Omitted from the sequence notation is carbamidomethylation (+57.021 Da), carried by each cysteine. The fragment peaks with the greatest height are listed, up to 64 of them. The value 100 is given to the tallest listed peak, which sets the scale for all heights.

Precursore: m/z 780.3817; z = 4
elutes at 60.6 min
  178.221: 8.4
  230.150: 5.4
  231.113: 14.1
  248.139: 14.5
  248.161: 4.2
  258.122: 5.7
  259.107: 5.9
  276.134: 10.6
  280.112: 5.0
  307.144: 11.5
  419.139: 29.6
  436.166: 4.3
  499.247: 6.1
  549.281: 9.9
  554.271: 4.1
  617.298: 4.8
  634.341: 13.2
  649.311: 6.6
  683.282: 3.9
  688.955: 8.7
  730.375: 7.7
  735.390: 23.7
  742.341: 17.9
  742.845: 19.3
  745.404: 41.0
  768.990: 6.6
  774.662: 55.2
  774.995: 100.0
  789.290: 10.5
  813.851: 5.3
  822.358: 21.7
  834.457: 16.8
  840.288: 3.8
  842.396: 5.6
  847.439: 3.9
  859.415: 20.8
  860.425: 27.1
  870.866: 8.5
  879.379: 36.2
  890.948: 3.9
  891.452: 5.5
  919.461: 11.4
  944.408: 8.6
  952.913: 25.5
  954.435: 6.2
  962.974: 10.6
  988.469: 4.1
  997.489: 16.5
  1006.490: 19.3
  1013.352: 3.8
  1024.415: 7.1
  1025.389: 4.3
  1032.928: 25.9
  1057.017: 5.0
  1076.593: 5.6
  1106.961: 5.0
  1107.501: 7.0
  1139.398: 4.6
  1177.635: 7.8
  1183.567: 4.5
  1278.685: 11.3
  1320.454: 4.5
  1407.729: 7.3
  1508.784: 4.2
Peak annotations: 230.15 b2, 248.16 y2, 554.27 b10^2, 617.30 b6, 634.34 y6, 730.38 b7, 735.39 y7, 834.46 y8, 842.40 b8-17, 847.44 y15^2, 859.42 b8, 890.95 y16^2, 891.45 y16^2+i, 919.46 y17^2, 962.97 y18^2, 988.47 b9-18, 997.49 y19-18^2, 1006.49 b9, 1057.02 y20^2, 1076.59 y9, 1177.64 y10, 1183.57 b22-18^2, 1278.69 y11, 1407.73 y12, 1508.78 y13
Ranking:
1) TKSENGLEFTSSGSANTETTK(gg)VTGSLETK (secure, 99%)
PTMs: a diglycine remnant of ubiquitin on K21 | Theoretical neutral mass: 3117.4950 Da | Error: +0.9 ppm | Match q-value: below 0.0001 | Source protein: Non-selective voltage-gated ion channel VDAC1 (VDAC1, P21796) | Observed mass: 3117.498 Da | Order not shown by the fragments: T1-K2, S3-G6, A15-N16, G24-E27, T28-K29

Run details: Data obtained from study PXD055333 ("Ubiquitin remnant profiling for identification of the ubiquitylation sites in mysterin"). Taxonomy: Homo sapiens. Sample details: strain: HEK293T; material: cells; genotype: mysterin RING finger mutant (H4014N) overexpression; extract: K-ε-GG ubiquitin remnant peptide enrichment. Digestion: trypsin. The fragmentation method was HCD, and the measurements were made on Orbitrap Fusion Lumos.